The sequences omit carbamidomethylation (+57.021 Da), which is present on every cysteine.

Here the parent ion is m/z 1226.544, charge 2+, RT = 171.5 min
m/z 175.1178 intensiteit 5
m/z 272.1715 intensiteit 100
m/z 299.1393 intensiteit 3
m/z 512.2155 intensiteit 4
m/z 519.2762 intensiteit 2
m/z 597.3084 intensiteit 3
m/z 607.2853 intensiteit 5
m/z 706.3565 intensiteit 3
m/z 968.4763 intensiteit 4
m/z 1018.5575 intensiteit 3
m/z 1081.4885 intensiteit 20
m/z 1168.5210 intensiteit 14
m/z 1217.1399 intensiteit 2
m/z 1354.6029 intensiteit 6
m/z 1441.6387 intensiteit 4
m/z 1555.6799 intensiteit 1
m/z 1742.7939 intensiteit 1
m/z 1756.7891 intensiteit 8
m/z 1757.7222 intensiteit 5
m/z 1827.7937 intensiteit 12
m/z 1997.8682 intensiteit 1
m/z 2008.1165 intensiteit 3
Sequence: YYQGIASNNSWSPYDVYGDPR
Confidence: confident, 99%
Modified residues: none
Explained intensity: 89%
Bond coverage: 13 of 20
Protein match: Outer membrane ferripyoverdine receptor FpvA, TonB-dependent (fpvA, Q88F81)
Protein's organism: Pseudomonas putida
Measured neutral mass: 2451.073 Da
Fragment assignments:
mz,ion
175.1178,y1+
272.1715,y2+
607.2853,y5+
706.3565,y6+
1081.4885,y9+
1168.5210,y10+
1354.6029,y11+
1441.6387,y12+
1555.6799,y13+
1756.7891,y15+
1827.7937,y16+
1997.8682,y18+
512.2155,b4+
299.1393,a2+

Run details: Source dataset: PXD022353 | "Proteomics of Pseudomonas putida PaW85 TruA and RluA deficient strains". Biological source: Pseudomonas putida KT2440. Experimental condition: strain: PaW85 (KT2440 isogenic); material: whole cells; genotype: wild type; medium: M9 glucose + casamino acids; time: mid-log phase. The protease here was trypsin. Instrument of acquisition: LTQ Orbitrap XL.